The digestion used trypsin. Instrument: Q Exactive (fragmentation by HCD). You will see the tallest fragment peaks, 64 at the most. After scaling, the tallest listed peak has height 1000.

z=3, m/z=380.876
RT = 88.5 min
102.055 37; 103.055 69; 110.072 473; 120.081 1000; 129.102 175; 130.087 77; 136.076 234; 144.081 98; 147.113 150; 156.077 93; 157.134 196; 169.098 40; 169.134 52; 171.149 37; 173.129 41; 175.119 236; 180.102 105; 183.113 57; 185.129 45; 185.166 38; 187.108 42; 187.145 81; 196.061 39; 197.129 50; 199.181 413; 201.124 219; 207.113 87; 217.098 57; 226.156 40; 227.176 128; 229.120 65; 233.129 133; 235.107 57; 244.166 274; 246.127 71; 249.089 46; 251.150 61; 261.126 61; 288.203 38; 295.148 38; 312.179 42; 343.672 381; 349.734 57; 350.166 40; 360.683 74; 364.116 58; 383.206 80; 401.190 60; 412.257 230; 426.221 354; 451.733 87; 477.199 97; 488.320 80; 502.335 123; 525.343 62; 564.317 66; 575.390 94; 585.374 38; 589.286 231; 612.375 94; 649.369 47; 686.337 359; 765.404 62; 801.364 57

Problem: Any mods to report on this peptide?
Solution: No, none to report.

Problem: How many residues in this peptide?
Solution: The peptide has 10 residues.

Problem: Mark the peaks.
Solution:
immonium H	110.07
immonium Y	136.08
y1	175.12
a2	199.18
b2	227.18
y5²⁺	295.15
y2	312.18
y6²⁺	343.67
y7²⁺	401.19
y4	426.22
y5	589.29
y6	686.34
y7	801.36

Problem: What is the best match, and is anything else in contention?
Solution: LLLDPYGGHR (confidence 99%)